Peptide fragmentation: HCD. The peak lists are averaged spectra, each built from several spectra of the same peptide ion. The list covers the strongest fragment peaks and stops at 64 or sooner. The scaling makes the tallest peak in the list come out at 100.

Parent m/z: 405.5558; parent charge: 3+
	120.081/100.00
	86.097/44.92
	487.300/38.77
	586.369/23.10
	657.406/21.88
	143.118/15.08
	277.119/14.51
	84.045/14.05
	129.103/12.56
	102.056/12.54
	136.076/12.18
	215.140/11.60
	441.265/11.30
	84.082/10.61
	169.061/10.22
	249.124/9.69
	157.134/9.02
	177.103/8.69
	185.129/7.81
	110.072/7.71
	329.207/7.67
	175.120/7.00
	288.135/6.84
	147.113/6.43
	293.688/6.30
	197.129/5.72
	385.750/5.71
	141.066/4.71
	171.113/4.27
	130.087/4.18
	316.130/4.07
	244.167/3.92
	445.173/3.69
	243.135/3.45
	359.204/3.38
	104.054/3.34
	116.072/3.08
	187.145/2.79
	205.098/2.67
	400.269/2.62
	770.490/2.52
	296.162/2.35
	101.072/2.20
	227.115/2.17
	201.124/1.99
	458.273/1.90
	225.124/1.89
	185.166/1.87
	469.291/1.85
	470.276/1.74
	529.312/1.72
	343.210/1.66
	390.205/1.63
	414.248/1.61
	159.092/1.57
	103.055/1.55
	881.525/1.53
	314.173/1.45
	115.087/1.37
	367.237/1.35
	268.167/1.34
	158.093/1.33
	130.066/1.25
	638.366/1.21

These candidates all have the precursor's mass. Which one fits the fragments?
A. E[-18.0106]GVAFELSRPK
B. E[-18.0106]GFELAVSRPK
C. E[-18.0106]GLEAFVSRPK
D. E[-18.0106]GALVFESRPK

Choice B, E[-18.0106]GFELAVSRPK. Matches among the b and y ions: 5 for A, 13 for B, 7 for C and 5 for D.

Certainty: 0.99
Peak annotations:
mz,ion
84.045,a1
84.082,imm(K-NH3)
86.097,imm(L/I)
102.056,imm(E)
120.081,imm(F)
129.103,y1-H2O
130.087,y1-NH3
141.066,a2
143.118,AV-CO internal
147.113,y1
157.134,LA-CO internal
169.061,b2
171.113,AV internal
177.103,GF-CO internal
185.129,LA internal
205.098,GF internal
215.140,EL-CO internal
225.124,EL-H2O internal
243.135,EL internal
244.167,y2
249.124,FE-CO internal
277.119,FE internal
288.135,a3
293.688,y5 2+
296.162,ELA-H2O internal
314.173,ELA internal
316.130,b3
329.207,y6 2+
343.210,VSR internal
385.750,y7 2+
390.205,FEL internal
400.269,y3
414.248,AVSR internal
441.265,y8-H2O 2+
445.173,b4
469.291,y4-H2O
470.276,y4-NH3
487.300,y4
586.369,y5
657.406,y6
770.490,y7
881.525,y8-H2O